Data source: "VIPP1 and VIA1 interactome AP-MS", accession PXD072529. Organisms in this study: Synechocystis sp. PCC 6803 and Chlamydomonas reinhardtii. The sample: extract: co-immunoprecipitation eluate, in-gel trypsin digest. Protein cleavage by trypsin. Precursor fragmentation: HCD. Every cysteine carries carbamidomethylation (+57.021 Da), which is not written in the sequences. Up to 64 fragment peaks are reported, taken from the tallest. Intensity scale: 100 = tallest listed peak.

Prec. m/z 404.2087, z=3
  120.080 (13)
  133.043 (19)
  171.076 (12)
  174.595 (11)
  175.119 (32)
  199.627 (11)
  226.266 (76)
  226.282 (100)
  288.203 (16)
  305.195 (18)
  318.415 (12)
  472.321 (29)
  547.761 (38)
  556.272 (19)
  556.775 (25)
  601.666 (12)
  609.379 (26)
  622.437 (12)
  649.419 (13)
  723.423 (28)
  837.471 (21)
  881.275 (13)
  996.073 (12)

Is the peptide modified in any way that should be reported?
Modifications to report: none.

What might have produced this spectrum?
VCNNNHALIR (confidence 99%)

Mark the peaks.
ion	m/z
y1	175.119
y2	288.203
y4	472.321
y5	609.379
y5^2	305.195
y6	723.423
y7	837.471
y9^2	556.272
y9-NH3^2	547.761
C(cam) immonium	133.043
y9^2+i	556.775

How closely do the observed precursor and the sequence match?
The error is +0.5 ppm, given a calculated m/z of 404.2085.